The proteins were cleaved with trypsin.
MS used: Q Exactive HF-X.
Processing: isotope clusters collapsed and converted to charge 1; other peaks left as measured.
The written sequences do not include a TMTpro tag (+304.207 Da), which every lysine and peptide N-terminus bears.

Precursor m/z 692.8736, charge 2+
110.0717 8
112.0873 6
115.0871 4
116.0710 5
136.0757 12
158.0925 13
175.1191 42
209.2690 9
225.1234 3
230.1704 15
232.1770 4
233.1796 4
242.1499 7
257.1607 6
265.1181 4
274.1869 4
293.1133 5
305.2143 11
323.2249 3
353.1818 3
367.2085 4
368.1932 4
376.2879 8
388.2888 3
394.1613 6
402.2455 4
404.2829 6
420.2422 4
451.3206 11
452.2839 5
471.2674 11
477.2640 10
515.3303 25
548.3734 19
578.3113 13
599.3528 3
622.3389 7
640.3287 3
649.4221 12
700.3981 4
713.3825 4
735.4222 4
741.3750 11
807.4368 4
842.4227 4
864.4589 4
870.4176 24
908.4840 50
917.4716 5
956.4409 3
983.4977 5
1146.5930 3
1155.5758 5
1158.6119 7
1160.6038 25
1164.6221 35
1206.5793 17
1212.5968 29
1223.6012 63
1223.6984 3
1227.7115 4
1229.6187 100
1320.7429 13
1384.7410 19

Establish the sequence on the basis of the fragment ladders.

The precursor at m/z 692.8736 with charge 2+ has a neutral mass of 1383.733 Da.

The y-ion series, read from the C-terminus, with a start of 19.018 (water plus a proton):
y1 175.1191: +156.1013 = R
y2 274.1869: +99.0678 = V
y3 402.2455: +128.0586 = Q
y4 515.3303: +113.0848 = L/I
y6 807.4368: +292.1065 = a gap (could be E + Y, in either order)
y7 908.4840: +101.0472 = T
Difference between MH+ and the last y ion: 476.26 = a gap (could be D + G, after taking off the terminal +304.21, in either order)

b series, read from the N-terminus, starting from a proton (1.007):
b2 477.2640: +476.2567 = a gap (could be D + G, after taking off the terminal +304.21, in either order)
b3 578.3113: +101.0473 = T
b4 741.3750: +163.0637 = Y
b5 870.4176: +129.0426 = E
b6 983.4977: +113.0801 = L/I
(MH+ - H2O) less the final b ion: 383.23 = a gap, left open

Together the steps give {476.2567}TYELQVR, with each open stretch written as its mass. L is written for L/I.

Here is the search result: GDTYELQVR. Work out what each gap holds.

476.2567 Da is (+304.21)-GD, whose residues add up to 476.256.
Calculated mass 1383.732 Da; observed 1383.733 Da.

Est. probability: 0.99
Identified fragments:
mz,ion
908.4840,y(7)
175.1191,y(1)
515.3303,y(4)
870.4176,b(5)
1384.7410,precursor
578.3113,b(3)
158.0925,y(1)-17
136.0757,imm. Y
305.2143,intact tag
741.3750,b(4)
477.2640,b(2)
257.1607,y(2)-17
394.1613,internal-TYE
112.0873,imm. R-17
983.4977,b(6)
807.4368,y(6)
842.4227,a(5)
402.2455,y(3)
274.1869,y(2)
713.3825,a(4)